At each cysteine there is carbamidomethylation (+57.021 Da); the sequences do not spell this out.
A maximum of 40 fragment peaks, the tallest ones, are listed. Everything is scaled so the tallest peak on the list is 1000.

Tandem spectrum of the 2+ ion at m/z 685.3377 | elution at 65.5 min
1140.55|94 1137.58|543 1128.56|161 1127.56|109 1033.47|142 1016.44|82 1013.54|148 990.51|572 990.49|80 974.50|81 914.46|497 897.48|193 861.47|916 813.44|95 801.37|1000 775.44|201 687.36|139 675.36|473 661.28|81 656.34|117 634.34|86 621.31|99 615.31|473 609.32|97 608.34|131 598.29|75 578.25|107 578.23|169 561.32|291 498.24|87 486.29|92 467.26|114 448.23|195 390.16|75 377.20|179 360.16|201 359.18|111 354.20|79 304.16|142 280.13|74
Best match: TMFESVNLAETK
Est. probability: 0.99
Mods: none
Molecular formula: C59H96N14O21S
Explained intensity: 37%
Cleavages seen: 6 of 11
Protein: Probable proline dehydrogenase, mitochondrial (SPCC70.03c, O74524)
Position in protein: 397-408
Residues the ladder does not order: T1-M2, S5-V6, L8-A9, E10-K12
Interpreted peaks: 377.20: y3+, 561.32: y5+, 675.36: y6+, 861.47: y8+, 990.51: y9+, 1137.58: y10+, 578.23: b5-H2O+

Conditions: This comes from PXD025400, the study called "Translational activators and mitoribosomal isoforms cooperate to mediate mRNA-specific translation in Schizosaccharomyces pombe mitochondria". The sample was prepared from Schizosaccharomyces pombe 927. Anti-cMyc immunoprecipitation from mitochondria (Mg2+), short SDS-PAGE migration, Coomassie staining, in-gel trypsin digestion; nanoElute C18 Aurora column 100 min gradient, timsTOF Pro PASEF DDA, m/z 100-1700. Recorded for this sample: material: mitochondria; extract: anti-cMyc immunoprecipitate. The protease here was trypsin. Note that the instrument was timsTOF Pro.